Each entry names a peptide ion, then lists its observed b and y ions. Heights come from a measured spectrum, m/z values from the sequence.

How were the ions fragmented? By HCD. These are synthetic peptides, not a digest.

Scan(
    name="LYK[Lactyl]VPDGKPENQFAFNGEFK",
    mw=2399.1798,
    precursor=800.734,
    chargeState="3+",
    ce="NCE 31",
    ions=[(147.113,8,"y1"),(277.155,14,"b2"),(294.181,31,"y2"),(423.224,3,"y3"),(477.271,100,"b3"),(480.235,8,"y8^2"),(480.245,8,"y4"),(544.264,1,"y9^2"),(576.339,4,"b4"),(594.288,7,"y5"),(714.333,15,"y12^2"),(741.357,12,"y6"),(778.381,4,"y13^2"),(788.419,1,"b6"),(806.891,17,"y14^2"),(812.394,12,"y7"),(830.422,1,"b14^2"),(864.405,4,"y15^2"),(912.931,64,"y16^2"),(959.462,7,"y8"),(962.465,6,"y17^2"),(1062.523,11,"y18^2"),(1087.521,2,"y9"),(1127.544,1,"b19^2"),(1144.055,3,"y19^2"),(1201.564,7,"y10"),(1330.606,8,"y11"),(1427.659,45,"y12"),(1612.775,1,"y14"),(1824.855,1,"y16")]
)

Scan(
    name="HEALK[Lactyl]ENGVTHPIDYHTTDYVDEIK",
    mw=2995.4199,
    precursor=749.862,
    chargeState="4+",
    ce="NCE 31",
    ions=[(147.113,70,"y1"),(226.119,12,"b4^2"),(260.197,74,"y2"),(267.109,100,"b2"),(302.171,5,"y5^2"),(326.177,55,"b5^2"),(338.146,31,"b3"),(389.239,29,"y3"),(390.698,5,"b6^2"),(430.214,1,"b11^3"),(447.719,6,"b7^2"),(451.230,24,"b4"),(476.230,18,"b8^2"),(504.266,22,"y4"),(525.764,1,"b9^2"),(576.288,6,"b10^2"),(603.335,8,"y5"),(610.793,9,"y10^2"),(638.643,3,"b16^3"),(644.818,18,"b11^2"),(649.643,5,"y16^3"),(651.346,33,"b5"),(672.325,26,"b17^3"),(692.325,47,"y11^2"),(744.350,18,"b19^3"),(766.398,17,"y6"),(780.389,11,"b6"),(798.705,7,"b20^3"),(806.380,7,"y13^2"),(807.400,99,"b14^2"),(849.406,18,"y21^3"),(854.907,69,"y14^2"),(870.070,18,"b22^3"),(881.425,26,"y7"),(888.931,28,"b15^2"),(894.432,7,"b7"),(910.780,3,"y23^3"),(913.084,16,"b23^3"),(923.436,5,"y15^2"),(951.453,24,"b8"),(957.461,18,"b16^2"),(973.960,8,"y16^2"),(982.473,41,"y8"),(1023.494,9,"y17^2"),(1050.521,22,"b9"),(1052.005,9,"y18^2"),(1058.508,9,"b18^2"),(1083.520,53,"y9"),(1109.027,14,"y19^2"),(1151.569,21,"b10"),(1197.553,1,"b20^2"),(1220.579,4,"y10"),(1247.088,2,"b21^2"),(1273.606,15,"y21^2"),(1288.628,10,"b11"),(1383.643,12,"y11"),(1498.670,4,"y12"),(1611.754,1,"y13"),(1708.807,3,"y14")]
)

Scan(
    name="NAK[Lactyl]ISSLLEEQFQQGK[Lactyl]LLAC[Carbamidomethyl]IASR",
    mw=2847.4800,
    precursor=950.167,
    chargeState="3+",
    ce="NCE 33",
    ions=[(175.119,66,"y1"),(186.087,9,"b2"),(262.151,18,"y2"),(333.188,20,"y3"),(386.203,100,"b3"),(446.272,32,"y4"),(499.287,24,"b4"),(586.320,15,"b5"),(673.352,8,"b6"),(786.436,10,"b7"),(1160.646,13,"y10"),(1332.207,14,"y22^2"),(1416.763,13,"y12")]
)

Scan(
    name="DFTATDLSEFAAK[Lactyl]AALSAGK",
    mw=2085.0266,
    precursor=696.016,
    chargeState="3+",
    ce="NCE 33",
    ions=[(147.113,8,"y1"),(181.605,10,"y4^2"),(204.134,25,"y2"),(263.103,34,"b2"),(275.171,25,"y3"),(362.203,60,"y4"),(364.150,25,"b3"),(409.243,11,"y8^2"),(435.187,8,"b4"),(444.761,7,"y9^2"),(475.287,33,"y5"),(480.280,1,"y10^2"),(536.235,6,"b5"),(546.325,55,"y6"),(553.814,2,"y11^2"),(617.362,100,"y7"),(651.262,6,"b6"),(764.346,13,"b7"),(817.478,50,"y8"),(851.378,3,"b8"),(888.515,62,"y9"),(906.439,3,"b17^2"),(959.552,41,"y10"),(980.421,3,"b9"),(1106.620,19,"y11"),(1127.489,3,"b10"),(1198.526,4,"b11"),(1235.663,11,"y12"),(1269.563,3,"b12"),(1322.695,13,"y13"),(1435.779,3,"y14"),(1550.806,1,"y15")]
)

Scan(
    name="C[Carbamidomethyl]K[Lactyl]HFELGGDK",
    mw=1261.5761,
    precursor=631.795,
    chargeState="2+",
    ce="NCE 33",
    ions=[(147.113,56,"y1"),(262.140,18,"y2"),(319.161,19,"y3"),(376.183,45,"y4"),(451.722,48,"y8^2"),(489.267,38,"y5"),(498.213,2,"b3"),(551.780,15,"y9^2"),(618.309,40,"y6"),(765.378,84,"y7"),(902.437,100,"y8"),(944.429,11,"b7"),(1001.451,5,"b8"),(1102.553,6,"y9")]
)

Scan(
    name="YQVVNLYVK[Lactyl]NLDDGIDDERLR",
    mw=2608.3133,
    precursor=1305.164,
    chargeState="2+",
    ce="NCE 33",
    ions=[(175.119,27,"y1"),(288.203,10,"y2"),(292.129,7,"b2"),(391.198,13,"b3"),(444.304,17,"y3"),(573.347,66,"y4"),(647.346,6,"b10^2"),(688.374,38,"y5"),(803.401,8,"y6"),(973.506,100,"y8"),(1003.513,6,"y16^2"),(1060.535,11,"y17^2"),(1088.533,39,"y9")]
)

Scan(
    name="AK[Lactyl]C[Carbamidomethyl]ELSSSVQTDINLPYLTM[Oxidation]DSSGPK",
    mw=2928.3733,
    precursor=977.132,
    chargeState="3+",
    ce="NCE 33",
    ions=[(147.113,38,"y1"),(272.160,20,"b2"),(475.251,12,"y5"),(590.278,9,"y6"),(606.284,28,"y11^2"),(737.313,8,"y7"),(838.361,32,"y8"),(951.445,24,"y9"),(1211.561,100,"y11"),(1324.645,21,"y12"),(1438.688,16,"y13")]
)

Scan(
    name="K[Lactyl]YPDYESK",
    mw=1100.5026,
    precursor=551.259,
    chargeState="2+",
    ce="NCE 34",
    ions=[(147.113,13,"y1"),(234.145,18,"y2"),(363.187,6,"y3"),(364.187,8,"b2"),(369.669,9,"y6^2"),(370.169,2,"b5^2"),(478.206,1,"b7^2"),(526.251,24,"y4"),(641.278,10,"y5"),(738.330,100,"y6"),(739.330,33,"b5"),(901.394,11,"y7")]
)

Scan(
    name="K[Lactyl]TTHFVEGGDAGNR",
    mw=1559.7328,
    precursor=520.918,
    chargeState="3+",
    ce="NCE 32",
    ions=[(175.119,69,"y1"),(209.114,14,"y4^2"),(266.627,2,"y5^2"),(295.138,8,"y6^2"),(302.171,7,"b2"),(344.177,45,"b5^2"),(346.183,54,"y3"),(403.219,5,"b3"),(417.220,58,"y4"),(511.239,10,"y10^2"),(515.254,13,"b9^2"),(532.247,21,"y5"),(540.278,52,"b4"),(572.767,5,"b10^2"),(579.768,8,"y11^2"),(589.269,21,"y6"),(608.286,2,"b11^2"),(630.292,14,"y12^2"),(646.290,100,"y7"),(687.346,55,"b5"),(775.333,74,"y8"),(786.414,21,"b6"),(874.401,17,"y9"),(915.457,6,"b7"),(972.479,1,"b8"),(1021.470,7,"y10"),(1144.527,11,"b10")]
)

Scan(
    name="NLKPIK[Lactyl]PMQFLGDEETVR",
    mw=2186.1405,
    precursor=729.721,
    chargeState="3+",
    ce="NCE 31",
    ions=[(175.119,13,"y1"),(228.134,19,"b2"),(274.187,4,"y2"),(317.164,1,"y5^2"),(356.229,6,"b3"),(375.235,10,"y3"),(383.745,19,"b6^2"),(432.271,26,"b7^2"),(453.282,2,"b4"),(459.730,2,"y8^2"),(497.791,3,"b8^2"),(504.278,14,"y4"),(533.264,1,"y9^2"),(561.821,9,"b9^2"),(566.366,8,"b5"),(597.293,1,"y10^2"),(633.320,23,"y5"),(635.355,10,"b10^2"),(662.814,1,"y11^2"),(711.340,8,"y12^2"),(748.347,17,"y6"),(766.482,38,"b6"),(805.369,100,"y7"),(811.398,2,"y13^2"),(842.442,1,"b14^2"),(863.535,1,"b7"),(867.940,1,"y14^2"),(916.467,2,"y15^2"),(918.453,44,"y8"),(980.514,4,"y16^2"),(994.575,9,"b8"),(1037.056,1,"y17^2"),(1065.521,38,"y9"),(1122.634,6,"b9"),(1193.580,18,"y10"),(1269.702,1,"b10"),(1324.620,3,"y11"),(1382.786,1,"b11"),(1421.673,11,"y12"),(1621.789,1,"y13")]
)

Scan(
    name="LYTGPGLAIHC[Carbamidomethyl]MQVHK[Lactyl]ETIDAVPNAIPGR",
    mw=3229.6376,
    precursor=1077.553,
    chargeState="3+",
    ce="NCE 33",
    ions=[(175.119,23,"y1"),(232.140,4,"y2"),(277.155,14,"b2"),(329.193,47,"y3"),(442.277,5,"y4"),(513.314,7,"y5"),(589.298,5,"b6"),(724.410,100,"y7"),(823.478,12,"y8"),(845.450,9,"y15^2"),(894.516,42,"y9"),(1009.543,42,"y10"),(1122.627,15,"y11"),(1223.674,30,"y12"),(1352.717,29,"y13"),(1427.229,10,"y26^2"),(1552.833,19,"y14"),(1689.892,11,"y15")]
)

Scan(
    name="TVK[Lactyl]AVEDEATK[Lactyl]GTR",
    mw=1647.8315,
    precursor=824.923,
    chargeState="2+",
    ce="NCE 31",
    ions=[(175.119,21,"y1"),(201.123,30,"b2"),(276.167,4,"y2"),(333.188,33,"y3"),(401.239,68,"b3"),(472.277,43,"b4"),(533.304,21,"y4"),(571.345,7,"b5"),(589.288,1,"y10^2"),(634.352,18,"y5"),(700.388,2,"b6"),(705.389,22,"y6"),(724.865,14,"y12^2"),(774.399,3,"y13^2"),(815.415,1,"b7"),(834.432,33,"y7"),(944.457,2,"b8"),(949.458,49,"y8"),(1078.501,100,"y9"),(1177.570,82,"y10"),(1248.607,98,"y11"),(1316.658,1,"b11"),(1448.723,25,"y12"),(1474.727,1,"b13")]
)